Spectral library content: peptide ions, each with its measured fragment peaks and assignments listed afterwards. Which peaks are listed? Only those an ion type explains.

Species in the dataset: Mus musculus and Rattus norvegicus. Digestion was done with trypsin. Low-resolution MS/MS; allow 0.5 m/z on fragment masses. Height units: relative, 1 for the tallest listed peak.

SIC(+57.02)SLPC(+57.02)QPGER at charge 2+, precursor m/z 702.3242
> 430.1 0.035 = b4-H2O
> 458.2 0.120 = y4
> 533.2 0.038 = a5
> 543.2 0.119 = b5-H2O
> 561.2 0.046 = b5
> 586.3 0.028 = y5
> 587.3 0.014 = y5 M+1
> 602.2 0.124 = y10++
> 658.4 0.055 = b6
> 659.5 0.017 = b6 M+1
> 746.2 0.028 = y6
> 843.4 1.000 = y7
> 928.4 0.027 = b8-H2O
> 939.5 0.089 = y8-NH3
> 946.3 0.063 = b8
> 956.4 0.043 = y8
Match confidence: 0.99